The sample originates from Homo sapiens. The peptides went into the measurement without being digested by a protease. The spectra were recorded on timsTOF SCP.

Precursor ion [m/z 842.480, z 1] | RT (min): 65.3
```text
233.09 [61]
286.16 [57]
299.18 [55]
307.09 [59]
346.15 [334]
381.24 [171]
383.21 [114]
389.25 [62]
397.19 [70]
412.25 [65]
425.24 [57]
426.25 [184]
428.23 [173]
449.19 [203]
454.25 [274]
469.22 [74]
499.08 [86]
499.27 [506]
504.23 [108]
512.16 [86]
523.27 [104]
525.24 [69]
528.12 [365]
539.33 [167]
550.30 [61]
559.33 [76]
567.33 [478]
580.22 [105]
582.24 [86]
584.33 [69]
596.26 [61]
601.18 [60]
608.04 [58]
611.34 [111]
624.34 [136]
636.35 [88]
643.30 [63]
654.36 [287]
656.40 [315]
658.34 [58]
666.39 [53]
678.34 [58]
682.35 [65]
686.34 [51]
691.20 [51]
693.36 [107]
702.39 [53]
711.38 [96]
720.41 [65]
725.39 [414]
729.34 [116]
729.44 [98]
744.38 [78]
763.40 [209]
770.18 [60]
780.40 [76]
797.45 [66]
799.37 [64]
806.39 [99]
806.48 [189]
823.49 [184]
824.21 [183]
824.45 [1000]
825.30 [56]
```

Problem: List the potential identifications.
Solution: WPVALSGL [98%]

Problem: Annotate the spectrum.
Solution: 383.21 (b3) | 389.25 (y4) | 426.25 (a4) | 454.25 (b4) | 539.33 (a5) | 559.33 (y6) | 567.33 (b5) | 636.35 (b6-18) | 654.36 (b6) | 656.40 (y7) | 693.36 (b7-18) | 711.38 (b7) | 824.45 (p-18)

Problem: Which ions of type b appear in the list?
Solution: b3, b4, b5, b6 and b7.

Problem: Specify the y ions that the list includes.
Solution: y4, y6 and y7.